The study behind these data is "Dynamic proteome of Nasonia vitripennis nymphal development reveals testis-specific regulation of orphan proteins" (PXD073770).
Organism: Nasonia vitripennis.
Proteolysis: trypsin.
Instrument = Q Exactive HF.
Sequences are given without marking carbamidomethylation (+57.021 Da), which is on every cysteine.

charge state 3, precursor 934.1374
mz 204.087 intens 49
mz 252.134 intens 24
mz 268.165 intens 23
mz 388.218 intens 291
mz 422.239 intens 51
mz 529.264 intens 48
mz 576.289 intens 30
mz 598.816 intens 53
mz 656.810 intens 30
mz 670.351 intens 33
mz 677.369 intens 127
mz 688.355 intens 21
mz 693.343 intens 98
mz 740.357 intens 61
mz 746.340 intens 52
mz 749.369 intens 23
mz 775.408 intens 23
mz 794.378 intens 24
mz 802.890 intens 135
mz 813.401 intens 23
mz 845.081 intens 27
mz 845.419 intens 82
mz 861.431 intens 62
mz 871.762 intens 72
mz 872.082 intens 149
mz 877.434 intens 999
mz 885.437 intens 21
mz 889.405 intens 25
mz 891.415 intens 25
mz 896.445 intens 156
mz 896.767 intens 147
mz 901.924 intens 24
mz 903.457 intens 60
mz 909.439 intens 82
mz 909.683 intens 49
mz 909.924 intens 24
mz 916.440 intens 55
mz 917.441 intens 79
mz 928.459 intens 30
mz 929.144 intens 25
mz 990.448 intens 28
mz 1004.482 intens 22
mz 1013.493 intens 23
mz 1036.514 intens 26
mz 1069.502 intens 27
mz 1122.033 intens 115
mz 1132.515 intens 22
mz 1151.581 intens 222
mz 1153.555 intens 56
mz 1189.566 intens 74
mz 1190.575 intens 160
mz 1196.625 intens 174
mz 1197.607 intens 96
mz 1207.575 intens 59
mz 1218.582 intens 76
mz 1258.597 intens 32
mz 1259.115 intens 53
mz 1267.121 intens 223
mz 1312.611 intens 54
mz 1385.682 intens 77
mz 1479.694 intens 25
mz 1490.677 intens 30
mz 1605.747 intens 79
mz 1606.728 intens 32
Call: LGPPGPQQQQQQQPHPQQQGPQPGSK
Chance of being right: 0.90
Elemental formula: C119H186N40O39 | Explained intensity: 48% | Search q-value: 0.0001 | Neutral mass: 2799.390 Da | Order not shown by the fragments: L1-G2, P6-Q8, P14-H15, P16-Q19, G20-Q22, P23-K26
Assignments:
int. GPP	252.13
b3+	268.17
y4+	388.22
b5+	422.24
y11++	576.29
y7+	670.35
y13++	693.34
b8+	775.41
y23+++	845.08
y24+++	877.43
y16++	885.44
b9+	903.46
y9-NH3+	909.44
prec-NH3+++	928.46
y18-H2O++	1004.48
y18++	1013.49
y10-H2O+	1036.51
y11+	1151.58
y22++	1218.58
y23-NH3++	1258.60
y23++	1267.12
y13+	1385.68